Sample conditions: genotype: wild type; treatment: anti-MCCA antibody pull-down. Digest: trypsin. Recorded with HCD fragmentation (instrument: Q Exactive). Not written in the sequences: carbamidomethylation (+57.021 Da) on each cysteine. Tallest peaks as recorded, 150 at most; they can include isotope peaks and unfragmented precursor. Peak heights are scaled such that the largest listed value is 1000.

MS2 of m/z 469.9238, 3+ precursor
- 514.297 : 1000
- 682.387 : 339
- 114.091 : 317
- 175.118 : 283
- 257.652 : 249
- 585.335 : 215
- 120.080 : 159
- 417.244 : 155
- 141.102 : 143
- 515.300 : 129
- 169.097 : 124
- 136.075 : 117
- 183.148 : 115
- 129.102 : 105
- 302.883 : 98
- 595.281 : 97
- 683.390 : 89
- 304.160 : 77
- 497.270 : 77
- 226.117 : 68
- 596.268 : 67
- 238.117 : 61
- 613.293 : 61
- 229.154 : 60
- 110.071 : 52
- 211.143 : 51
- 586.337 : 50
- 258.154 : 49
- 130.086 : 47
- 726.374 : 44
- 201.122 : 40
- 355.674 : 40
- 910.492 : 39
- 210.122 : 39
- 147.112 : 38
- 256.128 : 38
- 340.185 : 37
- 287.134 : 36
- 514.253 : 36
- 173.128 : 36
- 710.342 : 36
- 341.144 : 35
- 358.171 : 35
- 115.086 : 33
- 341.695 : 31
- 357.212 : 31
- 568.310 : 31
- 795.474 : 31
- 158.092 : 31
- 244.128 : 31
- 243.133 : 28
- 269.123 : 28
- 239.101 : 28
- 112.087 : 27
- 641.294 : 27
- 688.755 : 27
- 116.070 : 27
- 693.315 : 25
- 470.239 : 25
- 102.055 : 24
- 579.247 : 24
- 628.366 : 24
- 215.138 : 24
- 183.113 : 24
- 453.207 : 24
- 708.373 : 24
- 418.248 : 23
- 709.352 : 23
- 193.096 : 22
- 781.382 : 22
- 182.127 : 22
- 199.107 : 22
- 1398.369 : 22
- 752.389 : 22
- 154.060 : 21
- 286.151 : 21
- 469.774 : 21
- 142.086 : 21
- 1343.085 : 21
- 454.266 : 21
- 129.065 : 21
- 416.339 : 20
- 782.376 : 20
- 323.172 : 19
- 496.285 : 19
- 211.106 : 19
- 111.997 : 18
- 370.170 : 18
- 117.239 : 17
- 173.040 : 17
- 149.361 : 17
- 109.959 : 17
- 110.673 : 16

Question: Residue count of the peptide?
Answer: It has 12 residues.

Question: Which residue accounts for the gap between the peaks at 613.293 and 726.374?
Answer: Measured gap 113.081 versus residue mass 113.084: a match to leucine or isoleucine (L/I).

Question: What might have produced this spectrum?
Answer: (+42.01)-VNNKDLPAPIER [highly likely]

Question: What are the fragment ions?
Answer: 102.055 imm. E, 112.087 imm. R-NH3, 114.091 a_1, 141.102 internal PA-CO, 142.086 b_1, 158.092 y_1-NH3, 169.097 internal PA, 175.118 y_1, 183.148 internal LP-CO, 211.143 internal LP, 215.138 internal IE-CO, 238.117 b_2-H2O, 239.101 b_2-NH3, 243.133 internal IE, 244.128 internal KD, 256.128 b_2, 257.652 y_4++, 258.154 y_4++ 13C, 286.151 y_2-H2O, 287.134 y_2-NH3, 304.160 y_2, 340.185 internal PIE, 341.695 y_6++, 357.212 internal KDL, 358.171 internal NKD, 370.170 b_3, 417.244 y_3, 418.248 y_3 13C, 454.266 internal KDLP, 496.285 y_4-H2O, 497.270 y_4-NH3, 514.297 y_4, 515.300 y_4 13C, 568.310 y_5-NH3, 585.335 y_5, 586.337 y_5 13C, 595.281 b_5-H2O, 596.268 b_5-NH3, 613.293 b_5, 682.387 y_6, 683.390 y_6 13C, 709.352 b_6-NH3, 726.374 b_6, 795.474 y_7, 910.492 y_8

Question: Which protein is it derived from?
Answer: Immunoglobulin heavy constant gamma 2A (Ighg2a, P01865), residues 205 to 216 (other genes whose proteins hold it: 2).